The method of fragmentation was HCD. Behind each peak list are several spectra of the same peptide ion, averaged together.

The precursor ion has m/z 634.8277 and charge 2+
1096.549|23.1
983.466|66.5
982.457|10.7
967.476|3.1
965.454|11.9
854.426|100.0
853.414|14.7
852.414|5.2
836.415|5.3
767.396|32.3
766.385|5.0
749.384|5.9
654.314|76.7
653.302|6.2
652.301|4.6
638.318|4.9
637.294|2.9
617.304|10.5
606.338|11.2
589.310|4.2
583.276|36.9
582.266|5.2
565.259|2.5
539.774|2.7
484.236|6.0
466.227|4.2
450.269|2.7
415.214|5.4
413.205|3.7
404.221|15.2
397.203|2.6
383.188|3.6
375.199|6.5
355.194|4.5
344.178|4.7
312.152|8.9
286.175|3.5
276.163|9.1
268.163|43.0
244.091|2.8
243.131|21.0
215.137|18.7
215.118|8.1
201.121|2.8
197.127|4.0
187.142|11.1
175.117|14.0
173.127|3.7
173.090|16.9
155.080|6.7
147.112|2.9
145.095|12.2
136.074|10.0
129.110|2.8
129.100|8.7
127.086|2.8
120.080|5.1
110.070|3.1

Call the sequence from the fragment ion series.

The neutral mass calculated from the precursor m/z 634.8277 and charge 2+ is 1267.641 Da.

y series, read from the C-terminus, beginning at water plus a proton (19.018):
y1 175.117: +156.099 = R
y2 276.163: +101.046 = T
y3 404.221: +128.058 = Q
y4 583.276: +179.055 = Y(+15.99)
y5 654.314: +71.038 = A
y6 767.396: +113.082 = L/I
y7 854.426: +87.030 = S
y8 983.466: +129.040 = E
y9 1096.549: +113.083 = L/I
Taking the last y ion from MH+ leaves 172.10 = maybe A + T; order not shown

b ions: N-terminus first, starting mass one proton (1.007):
b2 173.090: +172.083 = maybe A + T; order not shown
b3 286.175: +113.085 = L/I
b4 415.214: +129.039 = E

Reading, N- to C-terminus: [gap 172.083]LESLAY(+15.99)QTR (unresolved stretches are given as masses). L is written for L/I.

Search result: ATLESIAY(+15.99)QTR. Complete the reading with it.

- AT: calculated 172.085, observed 172.083
Calculated mass 1267.641 Da; observed 1267.641 Da.

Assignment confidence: very strong, 99%
Assignments: y1 175.117 | y2 276.163 | y3 404.221 | y4 583.276 | y5 654.314 | y6 767.396 | y7 854.426 | y8 983.466 | y9 1096.549 | b2 173.090 | b3 286.175 | b4 415.214 | y4-H2O 565.259 | y6-H2O 749.384 | y6-H2O++ 375.199 | y7-H2O 836.415 | y8-H2O 965.454 | y9-H2O++ 539.774 | b2-H2O 155.080 | b3-H2O 268.163 | b4-H2O 397.203 | b5-H2O 484.236 | a2 145.095 | int. SI-CO 173.127 | int. TL-CO 187.142 | int. TL-H2O 197.127 | int. SI 201.121 | int. TL 215.137 | int. LE 243.131 | int. TLE 344.178 | immonium R 129.110 | immonium Y 136.074